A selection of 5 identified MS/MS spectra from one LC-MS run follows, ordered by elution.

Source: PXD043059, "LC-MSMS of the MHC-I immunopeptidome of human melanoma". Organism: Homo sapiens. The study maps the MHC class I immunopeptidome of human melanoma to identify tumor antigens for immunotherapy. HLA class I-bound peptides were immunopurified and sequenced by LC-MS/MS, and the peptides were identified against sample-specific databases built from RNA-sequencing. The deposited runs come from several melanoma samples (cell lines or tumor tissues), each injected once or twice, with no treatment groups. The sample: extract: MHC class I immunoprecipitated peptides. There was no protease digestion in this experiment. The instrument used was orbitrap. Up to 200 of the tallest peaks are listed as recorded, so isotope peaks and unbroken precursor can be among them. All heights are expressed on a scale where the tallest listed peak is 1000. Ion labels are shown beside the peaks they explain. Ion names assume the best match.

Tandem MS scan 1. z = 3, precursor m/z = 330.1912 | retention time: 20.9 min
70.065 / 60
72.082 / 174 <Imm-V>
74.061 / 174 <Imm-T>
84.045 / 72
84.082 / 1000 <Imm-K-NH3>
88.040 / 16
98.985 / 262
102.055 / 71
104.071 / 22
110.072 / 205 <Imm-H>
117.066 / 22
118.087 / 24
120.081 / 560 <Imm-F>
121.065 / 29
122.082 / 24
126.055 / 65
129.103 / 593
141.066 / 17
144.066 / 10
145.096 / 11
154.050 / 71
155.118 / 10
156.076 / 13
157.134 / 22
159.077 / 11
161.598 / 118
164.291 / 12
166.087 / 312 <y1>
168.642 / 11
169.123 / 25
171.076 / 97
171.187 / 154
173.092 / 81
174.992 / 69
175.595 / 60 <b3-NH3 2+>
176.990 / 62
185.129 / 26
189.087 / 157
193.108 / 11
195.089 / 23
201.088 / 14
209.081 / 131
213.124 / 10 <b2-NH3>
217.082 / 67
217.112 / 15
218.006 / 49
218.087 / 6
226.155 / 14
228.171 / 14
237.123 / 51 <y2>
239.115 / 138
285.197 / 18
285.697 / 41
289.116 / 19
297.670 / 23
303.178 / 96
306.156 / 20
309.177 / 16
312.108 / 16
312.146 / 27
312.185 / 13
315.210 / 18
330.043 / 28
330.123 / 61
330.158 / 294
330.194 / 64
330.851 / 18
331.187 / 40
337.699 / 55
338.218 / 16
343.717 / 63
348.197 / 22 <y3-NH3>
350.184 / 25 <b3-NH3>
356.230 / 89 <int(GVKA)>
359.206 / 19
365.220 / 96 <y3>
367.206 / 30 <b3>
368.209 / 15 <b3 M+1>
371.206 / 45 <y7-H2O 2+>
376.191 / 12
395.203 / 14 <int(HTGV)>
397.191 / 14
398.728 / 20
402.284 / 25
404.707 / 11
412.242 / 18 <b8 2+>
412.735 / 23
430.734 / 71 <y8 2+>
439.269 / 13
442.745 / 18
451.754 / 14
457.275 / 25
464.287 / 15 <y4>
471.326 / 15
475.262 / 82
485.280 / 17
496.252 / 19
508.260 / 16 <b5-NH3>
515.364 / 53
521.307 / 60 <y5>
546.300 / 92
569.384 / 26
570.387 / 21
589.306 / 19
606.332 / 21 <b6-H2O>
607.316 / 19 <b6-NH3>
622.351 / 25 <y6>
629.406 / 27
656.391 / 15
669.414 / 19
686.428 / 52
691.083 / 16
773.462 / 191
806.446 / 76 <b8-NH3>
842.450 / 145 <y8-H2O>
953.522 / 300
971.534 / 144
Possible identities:
#1 KTHTGVKAF - 0.99

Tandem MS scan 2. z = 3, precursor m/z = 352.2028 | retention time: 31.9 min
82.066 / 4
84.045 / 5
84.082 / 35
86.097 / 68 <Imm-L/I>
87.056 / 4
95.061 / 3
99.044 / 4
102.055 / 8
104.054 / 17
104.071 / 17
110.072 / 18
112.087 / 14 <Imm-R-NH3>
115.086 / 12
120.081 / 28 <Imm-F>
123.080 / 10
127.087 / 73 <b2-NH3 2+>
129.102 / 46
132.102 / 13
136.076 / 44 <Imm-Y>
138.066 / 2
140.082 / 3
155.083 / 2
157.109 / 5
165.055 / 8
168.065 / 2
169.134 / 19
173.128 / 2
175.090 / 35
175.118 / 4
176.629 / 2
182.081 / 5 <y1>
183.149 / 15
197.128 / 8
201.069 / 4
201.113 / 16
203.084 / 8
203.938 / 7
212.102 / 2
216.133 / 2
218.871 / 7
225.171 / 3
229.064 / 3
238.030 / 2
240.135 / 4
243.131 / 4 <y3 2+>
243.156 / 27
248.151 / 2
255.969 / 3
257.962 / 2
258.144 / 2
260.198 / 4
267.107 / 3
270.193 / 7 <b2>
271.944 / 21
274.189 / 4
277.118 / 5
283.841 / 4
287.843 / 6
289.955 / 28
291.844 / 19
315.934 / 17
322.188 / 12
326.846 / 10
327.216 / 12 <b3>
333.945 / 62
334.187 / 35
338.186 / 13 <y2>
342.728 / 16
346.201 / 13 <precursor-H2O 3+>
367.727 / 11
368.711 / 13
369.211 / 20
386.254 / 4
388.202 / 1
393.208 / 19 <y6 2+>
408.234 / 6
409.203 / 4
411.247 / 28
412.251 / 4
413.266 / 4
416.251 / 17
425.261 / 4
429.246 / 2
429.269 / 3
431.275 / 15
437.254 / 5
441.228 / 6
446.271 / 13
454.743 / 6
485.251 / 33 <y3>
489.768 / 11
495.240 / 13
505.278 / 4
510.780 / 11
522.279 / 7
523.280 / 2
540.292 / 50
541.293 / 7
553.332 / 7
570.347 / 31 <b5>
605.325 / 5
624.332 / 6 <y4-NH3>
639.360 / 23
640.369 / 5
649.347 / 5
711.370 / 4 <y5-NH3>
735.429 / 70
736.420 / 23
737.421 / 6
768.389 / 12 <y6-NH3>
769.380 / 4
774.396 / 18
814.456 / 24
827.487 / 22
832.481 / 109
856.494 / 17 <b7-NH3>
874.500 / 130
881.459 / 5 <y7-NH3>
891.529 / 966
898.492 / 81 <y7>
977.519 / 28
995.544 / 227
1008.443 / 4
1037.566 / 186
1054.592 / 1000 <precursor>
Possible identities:
#1 RLGSRFRY - 0.90

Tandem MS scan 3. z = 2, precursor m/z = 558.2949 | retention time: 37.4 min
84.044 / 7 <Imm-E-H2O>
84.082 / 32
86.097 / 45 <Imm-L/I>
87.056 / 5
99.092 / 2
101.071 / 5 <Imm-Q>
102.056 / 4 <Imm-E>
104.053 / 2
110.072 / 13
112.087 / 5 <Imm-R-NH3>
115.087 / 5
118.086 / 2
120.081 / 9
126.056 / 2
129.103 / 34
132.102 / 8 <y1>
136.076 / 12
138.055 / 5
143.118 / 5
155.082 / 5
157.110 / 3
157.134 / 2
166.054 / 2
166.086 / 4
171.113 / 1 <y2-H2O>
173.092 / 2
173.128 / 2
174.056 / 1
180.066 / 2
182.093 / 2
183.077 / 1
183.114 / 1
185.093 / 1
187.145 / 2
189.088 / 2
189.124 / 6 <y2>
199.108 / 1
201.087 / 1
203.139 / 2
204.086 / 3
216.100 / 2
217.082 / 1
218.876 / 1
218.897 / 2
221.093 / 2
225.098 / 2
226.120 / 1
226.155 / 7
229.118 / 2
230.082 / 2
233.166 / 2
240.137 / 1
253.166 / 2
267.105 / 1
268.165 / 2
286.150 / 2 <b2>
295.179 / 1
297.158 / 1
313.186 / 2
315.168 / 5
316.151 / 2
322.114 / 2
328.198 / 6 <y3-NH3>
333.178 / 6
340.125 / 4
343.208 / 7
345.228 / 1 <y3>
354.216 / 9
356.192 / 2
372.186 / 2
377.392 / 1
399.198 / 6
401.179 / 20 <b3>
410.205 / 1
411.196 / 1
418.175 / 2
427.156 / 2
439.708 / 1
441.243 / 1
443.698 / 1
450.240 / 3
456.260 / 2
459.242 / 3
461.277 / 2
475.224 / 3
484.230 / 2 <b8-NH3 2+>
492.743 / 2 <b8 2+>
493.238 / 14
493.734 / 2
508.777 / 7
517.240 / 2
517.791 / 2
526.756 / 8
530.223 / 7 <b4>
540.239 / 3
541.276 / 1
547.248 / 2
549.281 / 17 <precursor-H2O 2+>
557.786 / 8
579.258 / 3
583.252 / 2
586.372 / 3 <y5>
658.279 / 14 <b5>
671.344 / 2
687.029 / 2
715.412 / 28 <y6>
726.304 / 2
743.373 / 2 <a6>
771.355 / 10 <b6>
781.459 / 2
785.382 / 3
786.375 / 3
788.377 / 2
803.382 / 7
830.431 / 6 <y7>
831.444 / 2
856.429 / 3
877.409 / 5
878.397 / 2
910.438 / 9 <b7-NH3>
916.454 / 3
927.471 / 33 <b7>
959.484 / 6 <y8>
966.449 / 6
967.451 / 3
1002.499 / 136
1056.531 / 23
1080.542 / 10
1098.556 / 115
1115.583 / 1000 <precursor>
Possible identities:
#1 REDEQIRGI - 0.90

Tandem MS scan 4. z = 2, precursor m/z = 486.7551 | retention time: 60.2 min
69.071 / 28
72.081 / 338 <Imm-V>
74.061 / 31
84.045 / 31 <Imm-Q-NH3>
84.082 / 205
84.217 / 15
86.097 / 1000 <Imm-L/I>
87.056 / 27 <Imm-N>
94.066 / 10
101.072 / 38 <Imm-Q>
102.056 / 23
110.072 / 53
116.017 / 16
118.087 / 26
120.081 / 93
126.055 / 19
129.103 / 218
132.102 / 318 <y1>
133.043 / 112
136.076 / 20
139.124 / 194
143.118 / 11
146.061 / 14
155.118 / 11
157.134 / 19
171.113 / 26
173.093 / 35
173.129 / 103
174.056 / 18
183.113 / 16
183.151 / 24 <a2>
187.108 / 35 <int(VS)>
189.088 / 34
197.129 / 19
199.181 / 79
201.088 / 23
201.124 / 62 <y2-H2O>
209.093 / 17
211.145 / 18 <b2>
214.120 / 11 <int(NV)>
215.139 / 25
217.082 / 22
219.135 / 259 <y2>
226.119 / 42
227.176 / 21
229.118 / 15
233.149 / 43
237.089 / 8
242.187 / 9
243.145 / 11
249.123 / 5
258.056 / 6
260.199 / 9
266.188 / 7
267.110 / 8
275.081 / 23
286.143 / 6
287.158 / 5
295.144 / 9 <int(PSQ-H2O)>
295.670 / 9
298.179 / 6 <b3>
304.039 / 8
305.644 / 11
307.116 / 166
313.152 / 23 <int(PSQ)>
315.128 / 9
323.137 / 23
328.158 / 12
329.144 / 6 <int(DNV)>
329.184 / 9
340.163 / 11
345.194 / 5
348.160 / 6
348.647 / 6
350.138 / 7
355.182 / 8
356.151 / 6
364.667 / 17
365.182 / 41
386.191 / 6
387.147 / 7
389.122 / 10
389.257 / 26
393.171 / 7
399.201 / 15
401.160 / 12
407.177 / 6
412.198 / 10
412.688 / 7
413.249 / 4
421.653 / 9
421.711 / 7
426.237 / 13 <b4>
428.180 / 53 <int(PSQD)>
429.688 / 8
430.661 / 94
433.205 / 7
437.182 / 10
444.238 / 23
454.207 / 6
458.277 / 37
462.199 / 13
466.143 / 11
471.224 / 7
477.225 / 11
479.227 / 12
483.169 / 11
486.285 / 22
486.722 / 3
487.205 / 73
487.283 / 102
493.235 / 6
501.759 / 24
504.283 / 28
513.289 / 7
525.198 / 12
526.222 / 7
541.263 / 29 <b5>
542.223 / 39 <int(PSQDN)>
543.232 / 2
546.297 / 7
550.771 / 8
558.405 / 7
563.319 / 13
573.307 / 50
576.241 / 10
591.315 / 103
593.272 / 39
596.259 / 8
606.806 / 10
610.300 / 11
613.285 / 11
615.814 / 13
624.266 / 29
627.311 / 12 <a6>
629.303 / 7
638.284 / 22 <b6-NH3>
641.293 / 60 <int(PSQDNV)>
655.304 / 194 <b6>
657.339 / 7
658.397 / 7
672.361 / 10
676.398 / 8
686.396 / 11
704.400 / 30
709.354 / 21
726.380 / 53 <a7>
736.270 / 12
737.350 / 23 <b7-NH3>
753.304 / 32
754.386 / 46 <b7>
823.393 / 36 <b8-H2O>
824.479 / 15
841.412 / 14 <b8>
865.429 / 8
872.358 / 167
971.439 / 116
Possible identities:
#1 LPSQDNVSL - 0.99

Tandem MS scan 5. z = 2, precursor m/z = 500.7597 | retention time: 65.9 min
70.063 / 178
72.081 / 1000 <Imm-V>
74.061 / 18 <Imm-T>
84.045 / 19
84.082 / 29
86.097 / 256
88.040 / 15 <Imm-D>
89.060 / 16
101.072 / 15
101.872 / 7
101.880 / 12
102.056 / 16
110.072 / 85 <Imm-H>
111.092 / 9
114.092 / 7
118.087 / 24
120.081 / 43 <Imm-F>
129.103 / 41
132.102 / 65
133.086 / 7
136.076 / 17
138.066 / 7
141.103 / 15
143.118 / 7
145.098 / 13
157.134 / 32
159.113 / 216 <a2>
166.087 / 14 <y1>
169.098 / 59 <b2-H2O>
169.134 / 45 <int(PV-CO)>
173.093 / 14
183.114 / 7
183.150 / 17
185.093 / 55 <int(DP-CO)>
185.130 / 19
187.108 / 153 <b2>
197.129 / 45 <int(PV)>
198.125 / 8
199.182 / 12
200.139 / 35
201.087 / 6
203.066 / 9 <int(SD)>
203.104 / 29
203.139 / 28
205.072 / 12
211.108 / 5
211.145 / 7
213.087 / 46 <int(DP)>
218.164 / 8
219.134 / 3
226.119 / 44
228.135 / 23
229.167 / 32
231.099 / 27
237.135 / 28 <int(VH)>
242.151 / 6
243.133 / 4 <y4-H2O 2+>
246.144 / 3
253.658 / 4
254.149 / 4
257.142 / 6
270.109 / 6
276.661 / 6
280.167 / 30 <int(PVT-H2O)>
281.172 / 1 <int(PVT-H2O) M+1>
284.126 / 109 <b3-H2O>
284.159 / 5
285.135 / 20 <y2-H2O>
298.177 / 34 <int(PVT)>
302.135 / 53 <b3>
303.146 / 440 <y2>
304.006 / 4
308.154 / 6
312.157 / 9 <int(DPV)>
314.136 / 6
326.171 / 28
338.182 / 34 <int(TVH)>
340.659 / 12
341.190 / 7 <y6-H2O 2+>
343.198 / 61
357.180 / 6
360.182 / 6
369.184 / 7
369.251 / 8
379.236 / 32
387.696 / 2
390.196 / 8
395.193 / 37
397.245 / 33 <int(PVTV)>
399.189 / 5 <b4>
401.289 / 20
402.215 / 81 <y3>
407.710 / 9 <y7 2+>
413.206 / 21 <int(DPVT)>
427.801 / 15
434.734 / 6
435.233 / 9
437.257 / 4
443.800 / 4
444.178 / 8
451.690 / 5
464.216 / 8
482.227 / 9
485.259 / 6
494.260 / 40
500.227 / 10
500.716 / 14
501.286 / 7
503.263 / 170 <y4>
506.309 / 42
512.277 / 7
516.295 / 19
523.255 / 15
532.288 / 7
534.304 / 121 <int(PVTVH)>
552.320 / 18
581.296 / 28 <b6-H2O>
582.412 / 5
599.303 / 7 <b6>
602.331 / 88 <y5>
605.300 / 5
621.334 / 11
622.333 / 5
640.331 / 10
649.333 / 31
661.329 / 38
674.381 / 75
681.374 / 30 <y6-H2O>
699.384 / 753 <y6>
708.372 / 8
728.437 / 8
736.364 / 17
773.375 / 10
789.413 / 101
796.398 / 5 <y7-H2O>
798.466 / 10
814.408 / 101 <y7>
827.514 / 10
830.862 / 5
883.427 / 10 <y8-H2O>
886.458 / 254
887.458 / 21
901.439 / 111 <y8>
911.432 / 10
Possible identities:
#1 VSDPVTVHF - 0.99